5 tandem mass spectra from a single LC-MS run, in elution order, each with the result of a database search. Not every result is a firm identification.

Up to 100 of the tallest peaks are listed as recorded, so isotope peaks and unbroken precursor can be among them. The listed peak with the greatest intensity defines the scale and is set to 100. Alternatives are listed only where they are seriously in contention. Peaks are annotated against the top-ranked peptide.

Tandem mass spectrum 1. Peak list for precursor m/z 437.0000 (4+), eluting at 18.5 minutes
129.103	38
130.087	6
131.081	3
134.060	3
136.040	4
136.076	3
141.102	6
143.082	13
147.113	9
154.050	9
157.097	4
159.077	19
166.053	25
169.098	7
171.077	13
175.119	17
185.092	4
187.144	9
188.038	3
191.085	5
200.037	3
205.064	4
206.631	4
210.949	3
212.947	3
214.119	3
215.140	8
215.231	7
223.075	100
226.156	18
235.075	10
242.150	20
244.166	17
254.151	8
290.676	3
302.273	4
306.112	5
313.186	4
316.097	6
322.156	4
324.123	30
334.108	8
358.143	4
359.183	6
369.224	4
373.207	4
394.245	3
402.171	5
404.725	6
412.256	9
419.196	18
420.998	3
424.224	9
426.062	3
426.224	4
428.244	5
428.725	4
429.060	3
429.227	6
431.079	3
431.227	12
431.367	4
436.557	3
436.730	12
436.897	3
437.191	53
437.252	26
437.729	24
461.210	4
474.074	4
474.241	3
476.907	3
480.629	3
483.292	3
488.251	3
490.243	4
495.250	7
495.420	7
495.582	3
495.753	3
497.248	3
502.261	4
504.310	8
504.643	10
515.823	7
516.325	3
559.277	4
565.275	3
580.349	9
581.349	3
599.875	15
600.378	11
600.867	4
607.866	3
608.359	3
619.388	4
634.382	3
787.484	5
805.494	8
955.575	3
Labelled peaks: y1+ +K (147.11), y2+ +P (244.17), y4+ +PA (412.26), y4++ (206.63), y5+ +A (483.29), y5++ (242.15), y6+ +P (580.35), y6++ (290.68), y8+ +PK (805.49), y10++ +PK (515.82), y12++ +PA (599.88), y14+++ +P(+15.99)K (480.63), y15+++ +A (504.31), b2+ +SM(+15.99) (235.08), b3+ +A (306.11), y1-H2O+ (129.10), y1-NH3+ (130.09), y2-H2O+ (226.16), y4-H2O+ (394.25), b2-CH4SO+ (171.08), precursor-CH4SO++++ (421.00), y15+++ M+1 (504.64), y10++ M+1 (516.33), y6+ M+1 (581.35), y12++ M+1 (600.38)
Top hit: SM(+15.99)AP(+15.99)KPAPKPKPAPAPK [low]; or SM(+15.99)APKP(+15.99)APKPKPAPAPK [very low]

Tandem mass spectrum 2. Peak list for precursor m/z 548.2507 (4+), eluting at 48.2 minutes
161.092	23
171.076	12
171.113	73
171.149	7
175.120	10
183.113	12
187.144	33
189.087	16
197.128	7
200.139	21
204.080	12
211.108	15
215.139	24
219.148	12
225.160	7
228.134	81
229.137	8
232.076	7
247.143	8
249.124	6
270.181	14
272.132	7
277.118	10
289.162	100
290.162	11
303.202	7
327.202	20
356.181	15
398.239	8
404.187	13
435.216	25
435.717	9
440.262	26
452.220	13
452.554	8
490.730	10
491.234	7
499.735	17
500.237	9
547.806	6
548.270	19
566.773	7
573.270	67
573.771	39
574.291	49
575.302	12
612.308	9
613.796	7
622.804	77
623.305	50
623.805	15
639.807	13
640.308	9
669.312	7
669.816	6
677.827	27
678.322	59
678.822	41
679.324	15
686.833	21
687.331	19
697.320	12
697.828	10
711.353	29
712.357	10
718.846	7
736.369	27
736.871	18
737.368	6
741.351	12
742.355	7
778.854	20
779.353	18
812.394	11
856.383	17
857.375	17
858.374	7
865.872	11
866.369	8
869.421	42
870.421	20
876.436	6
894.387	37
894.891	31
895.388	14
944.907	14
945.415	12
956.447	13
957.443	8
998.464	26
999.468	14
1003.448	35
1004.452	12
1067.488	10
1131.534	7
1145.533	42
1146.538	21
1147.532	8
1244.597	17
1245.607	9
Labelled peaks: y3+ +GVK (303.20), y4+ +H (440.26), y6+ +GD (612.31), y7+ +E (741.35), y8+ +D (856.38), y9+ +F (1003.45), y10+ +K (1131.53), y11++ +F (639.81), y12++ +D (697.32), y13++ +Y (778.85), y14++ +C(+71.04) (865.87), y15++ +G (894.39), y16++ +T (944.91), b2+ +IT (215.14), y14-NH3++ (857.38), b2-H2O+ (197.13), a2+ (187.14), y11++ M+1 (640.31), y12++ M+1 (697.83), y7+ M+1 (742.36), y13++ M+1 (779.35), y14++ M+1 (866.37), y15++ M+1 (894.89), y15++ M+2 (895.39), y16++ M+1 (945.42), y9+ M+1 (1004.45)
Top hit: ITSTGC(+71.04)YDFKFDEGDHGVK [high]
Modifications: propionamide on C6 | Formula: C96H140N24O33S | Calculated monoisotopic mass: 2188.9735 Da | Cleavages seen: 14 of 18 | Protein: NosD copper-binding protein (Esi_0395_0016, D7G073)

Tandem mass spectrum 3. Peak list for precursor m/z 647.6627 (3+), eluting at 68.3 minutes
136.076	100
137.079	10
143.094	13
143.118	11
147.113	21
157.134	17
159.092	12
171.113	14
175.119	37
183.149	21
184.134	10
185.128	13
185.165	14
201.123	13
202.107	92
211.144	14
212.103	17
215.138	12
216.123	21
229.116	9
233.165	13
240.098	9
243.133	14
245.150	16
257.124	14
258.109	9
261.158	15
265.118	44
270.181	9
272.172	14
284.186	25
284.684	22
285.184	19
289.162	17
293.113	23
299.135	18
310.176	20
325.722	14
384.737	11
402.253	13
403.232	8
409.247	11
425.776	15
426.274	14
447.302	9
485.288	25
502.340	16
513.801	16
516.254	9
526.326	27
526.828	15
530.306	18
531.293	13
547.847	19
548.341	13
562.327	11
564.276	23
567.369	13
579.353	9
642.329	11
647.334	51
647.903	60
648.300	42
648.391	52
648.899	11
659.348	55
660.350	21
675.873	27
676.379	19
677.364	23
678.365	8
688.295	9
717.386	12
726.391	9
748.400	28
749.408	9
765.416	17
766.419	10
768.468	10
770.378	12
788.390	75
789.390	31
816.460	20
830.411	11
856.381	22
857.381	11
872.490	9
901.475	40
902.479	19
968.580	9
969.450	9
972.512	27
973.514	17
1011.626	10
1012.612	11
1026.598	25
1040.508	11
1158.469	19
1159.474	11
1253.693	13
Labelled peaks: y1+ +R (175.12), y3+ +IN(+0.98) (403.23), y4+ +Q (531.29), y5+ +Q (659.35), y6+ +E (788.39), y7+ +L (901.48), y8+ +A (972.51), y11+ +PAL (1253.69), y12++ +P (675.87), b2+ +YE (293.11), b6+ (688.30), b8+ +PA (856.38), b10+ +LA (1040.51), y5-NH3+ (642.33), y6-H2O+ (770.38), a2+ (265.12), internal PNS (299.14), internal PNSPPA (564.28), Imm-Y (136.08), Imm-Y M+1 (137.08), y5+ M+1 (660.35), y12++ M+1 (676.38), y6+ M+1 (789.39), b8+ M+1 (857.38), y7+ M+1 (902.48), y8+ M+1 (973.51)
Top hit: YEPNSPPALALEQQIN(+0.98)R [high]; or YEPNSPPALALEQ(+0.98)QINR [very low]; or YEPNSPPALALEQQ(+0.98)INR [very low]
Modifications: deamidation on N16 | Formula: C85H133N23O29 | Calculated monoisotopic mass: 1939.9640 Da | Cleavages seen: 11 of 16 | Protein: Photosystem I reaction center subunit III (psaF, D1J7A8)

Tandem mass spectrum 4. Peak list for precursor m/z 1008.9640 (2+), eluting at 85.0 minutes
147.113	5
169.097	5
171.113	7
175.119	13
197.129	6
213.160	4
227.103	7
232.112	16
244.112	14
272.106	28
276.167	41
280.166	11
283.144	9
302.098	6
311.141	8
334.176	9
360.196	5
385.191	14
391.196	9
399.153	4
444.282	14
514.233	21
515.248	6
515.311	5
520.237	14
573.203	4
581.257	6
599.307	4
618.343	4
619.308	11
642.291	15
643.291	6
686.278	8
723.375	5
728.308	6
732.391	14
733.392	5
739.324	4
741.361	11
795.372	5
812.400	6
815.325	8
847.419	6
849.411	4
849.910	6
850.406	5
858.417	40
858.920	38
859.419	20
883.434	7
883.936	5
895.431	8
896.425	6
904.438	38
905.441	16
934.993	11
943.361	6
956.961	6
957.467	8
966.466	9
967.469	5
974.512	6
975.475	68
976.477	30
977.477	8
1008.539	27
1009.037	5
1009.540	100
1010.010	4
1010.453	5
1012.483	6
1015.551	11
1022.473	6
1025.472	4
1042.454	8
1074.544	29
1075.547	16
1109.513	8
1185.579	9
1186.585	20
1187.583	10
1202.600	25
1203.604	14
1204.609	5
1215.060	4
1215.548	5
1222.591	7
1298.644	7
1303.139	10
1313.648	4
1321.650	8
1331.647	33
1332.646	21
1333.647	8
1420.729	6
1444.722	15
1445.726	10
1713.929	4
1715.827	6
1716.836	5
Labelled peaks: y1+ +R (175.12), y2+ +T (276.17), y3+ +D (391.20), y4+ +E (520.24), y5+ +V (619.31), y6+ +I (732.39), y7+ +D (847.42), y8+ +G (904.44), y9+ +A (975.48), y10+ +V (1074.54), y11+ +Q (1202.60), y12+ +E (1331.65), y13+ +L (1444.72), y15+ +PC(+71.04) (1715.83), y15++ (858.42), b3+ +DGE (302.10), b4+ +P (399.15), b5+ +C(+71.04) (573.20), b6+ +L (686.28), b7+ +E (815.33), b9+ +QV (1042.45), y9-H2O+ (957.47), y11-NH3+ (1185.58), y12-H2O+ (1313.65), y15-H2O++ (849.41), y15-NH3++ (849.91), internal VA (171.11), internal IV (213.16), internal EP (227.10), internal PC(+71.04)-CO (244.11), internal PC(+71.04) (272.11), internal PC(+71.04)L (385.19), internal EPC(+71.04)L (514.23), internal PC(+71.04)LEQ (642.29), internal PC(+71.04)LEQV (741.36), internal PC(+71.04)LEQ M+1 (643.29), y6+ M+1 (733.39), y15-NH3++ M+1 (850.41), y15++ M+1 (858.92), y15++ M+2 (859.42), y8+ M+1 (905.44), y9+ M+1 (976.48), y9+ M+2 (977.48), y10+ M+1 (1075.55), y11+ M+1 (1203.60), y11+ M+2 (1204.61), y12+ M+1 (1332.65), y12+ M+2 (1333.65), y13+ M+1 (1445.73), y15+ M+1 (1716.84)
Top hit: DGEPC(+71.04)LEQVAGDIVEDTR [high]
Modifications: propionamide on C5 | Formula: C82H133N23O34S | Calculated monoisotopic mass: 2015.9106 Da | Cleavages seen: 15 of 17 | Protein: Uncharacterized protein (Esi_0058_0012, D7G4Q7)

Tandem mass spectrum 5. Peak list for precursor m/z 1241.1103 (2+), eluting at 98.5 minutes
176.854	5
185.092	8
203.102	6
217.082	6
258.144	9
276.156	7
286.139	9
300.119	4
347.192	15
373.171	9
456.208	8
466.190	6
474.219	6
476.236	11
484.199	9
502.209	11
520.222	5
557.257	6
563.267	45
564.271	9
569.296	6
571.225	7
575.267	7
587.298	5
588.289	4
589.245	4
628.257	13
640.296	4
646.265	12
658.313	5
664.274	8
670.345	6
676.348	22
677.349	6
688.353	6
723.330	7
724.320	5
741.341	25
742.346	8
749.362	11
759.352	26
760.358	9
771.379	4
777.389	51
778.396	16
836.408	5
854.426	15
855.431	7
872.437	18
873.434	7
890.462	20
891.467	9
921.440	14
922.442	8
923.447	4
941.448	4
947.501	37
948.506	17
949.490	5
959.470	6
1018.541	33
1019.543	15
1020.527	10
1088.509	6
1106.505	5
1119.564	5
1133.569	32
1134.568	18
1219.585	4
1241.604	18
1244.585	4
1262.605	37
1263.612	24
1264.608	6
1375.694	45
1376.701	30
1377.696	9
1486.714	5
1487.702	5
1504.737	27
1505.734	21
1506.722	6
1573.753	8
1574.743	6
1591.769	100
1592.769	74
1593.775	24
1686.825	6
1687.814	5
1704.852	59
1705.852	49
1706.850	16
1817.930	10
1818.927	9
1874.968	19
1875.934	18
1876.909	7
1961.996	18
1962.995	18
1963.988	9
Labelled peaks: y2+ +EK (276.16), y3+ +A (347.19), y4+ +E (476.24), y5+ +S (563.27), y6+ +L (676.35), y7+ +T (777.39), y9+ +GL (947.50), y10+ +A (1018.54), y11+ +D (1133.57), y12+ +E (1262.61), y13+ +L (1375.69), y13++ (688.35), y14+ +E (1504.74), y15+ +S (1591.77), y16+ +L (1704.85), y17+ +L (1817.93), y18+ +G (1874.97), y19+ +S (1962.00), b2+ +TT (203.10), b5+ +TSE (520.22), b7+ +SG (664.27), b9+ +LL (890.46), b11+ +SE (1106.51), b12+ +L (1219.59), y2-H2O+ (258.14), y12-H2O+ (1244.59), y14-H2O+ (1486.71), y14-NH3+ (1487.70), y15-H2O+ (1573.75), b2-H2O+ (185.09), b3-H2O+ (286.14), b4-H2O+ (373.17), b5-H2O+ (502.21), b6-H2O+ (589.25), b7-H2O+ (646.27), b8-H2O+ (759.35), b9-H2O+ (872.44), b10-H2O+ (959.47), b11-H2O+ (1088.51), b17-H2O+ (1686.83), internal SE (217.08), y5+ M+1 (564.27), y6+ M+1 (677.35), b8-H2O+ M+1 (760.36), y7+ M+1 (778.40), b9-H2O+ M+1 (873.43), b9+ M+1 (891.47), y9+ M+1 (948.51), y10+ M+1 (1019.54), y11+ M+1 (1134.57), y12+ M+1 (1263.61), y12+ M+2 (1264.61), y13+ M+1 (1376.70), y13+ M+2 (1377.70), y14+ M+1 (1505.73), y15+ M+1 (1592.77), y15+ M+2 (1593.78), y16+ M+1 (1705.85), y16+ M+2 (1706.85), y17+ M+1 (1818.93), y19+ M+1 (1963.00), y19+ M+2 (1963.99)
Top hit: TTTSESGLLSELEDAGLTLSEAEK [very high]
Modifications: none | Formula: C103H173N25O45 | Calculated monoisotopic mass: 2480.2017 Da | Cleavages seen: 18 of 23 | Protein: Uncharacterized protein (Esi_0012_0107, D8LDI8)

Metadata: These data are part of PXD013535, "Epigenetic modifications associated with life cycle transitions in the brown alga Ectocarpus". Derived from Ectocarpus siliculosus. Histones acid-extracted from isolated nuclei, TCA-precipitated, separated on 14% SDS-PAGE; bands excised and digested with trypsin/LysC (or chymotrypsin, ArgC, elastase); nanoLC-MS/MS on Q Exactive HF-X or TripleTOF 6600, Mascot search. Recorded for this sample: strain: Ec32; material: histones from isolated nuclei; extract: acid-extracted histones, SDS-PAGE gel band, protease digest. The digestion used trypsin. The spectra come from Q Exactive HF-X, and fragmentation was by HCD.